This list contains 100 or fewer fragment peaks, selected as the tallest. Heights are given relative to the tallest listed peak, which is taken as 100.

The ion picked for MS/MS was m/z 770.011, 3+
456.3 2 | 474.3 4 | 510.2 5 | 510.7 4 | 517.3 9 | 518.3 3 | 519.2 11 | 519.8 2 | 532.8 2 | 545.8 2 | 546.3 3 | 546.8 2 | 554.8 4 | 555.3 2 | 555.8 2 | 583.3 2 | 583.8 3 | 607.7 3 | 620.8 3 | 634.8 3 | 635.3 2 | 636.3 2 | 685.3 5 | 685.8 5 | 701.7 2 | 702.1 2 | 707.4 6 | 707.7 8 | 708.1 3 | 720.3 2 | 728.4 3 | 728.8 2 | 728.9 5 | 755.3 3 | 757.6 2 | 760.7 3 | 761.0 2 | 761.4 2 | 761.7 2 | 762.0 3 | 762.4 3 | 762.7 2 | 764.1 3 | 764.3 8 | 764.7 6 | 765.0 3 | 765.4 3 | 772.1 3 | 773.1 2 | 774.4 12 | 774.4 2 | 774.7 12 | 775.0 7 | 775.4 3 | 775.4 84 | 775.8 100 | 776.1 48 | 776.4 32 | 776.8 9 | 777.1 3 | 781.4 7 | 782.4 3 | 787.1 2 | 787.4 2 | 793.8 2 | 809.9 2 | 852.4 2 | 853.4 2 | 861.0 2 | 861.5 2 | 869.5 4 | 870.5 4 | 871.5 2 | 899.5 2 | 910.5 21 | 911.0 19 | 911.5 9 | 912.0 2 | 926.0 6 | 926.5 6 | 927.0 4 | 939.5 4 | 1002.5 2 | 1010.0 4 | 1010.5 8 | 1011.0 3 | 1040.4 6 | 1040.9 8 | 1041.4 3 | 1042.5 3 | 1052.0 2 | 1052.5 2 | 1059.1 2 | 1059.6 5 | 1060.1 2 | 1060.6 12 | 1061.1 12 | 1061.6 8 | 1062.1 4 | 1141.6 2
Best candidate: HVHEFGDNTAGCTSAGPHFNPL (prob. 0.90)
Calculated monoisotopic mass: 2307.0127 Da | Backbone bonds with an ion: 1 of 21 | Organism: Homo sapiens | Neutral mass: 2307.011 Da
What each peak is:
ion	m/z
b(9) 2+	519.2
b(20) 2+ or y(10)	1040.9

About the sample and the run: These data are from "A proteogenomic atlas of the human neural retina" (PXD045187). This one is from Homo sapiens. Sample conditions: material: neural retina; clinical group: healthy (no visual impairment). Digested with chymotrypsin. MS/MS acquired on timsTOF Pro 2. Fragments were measured at unit resolution, so match them within 0.5 m/z.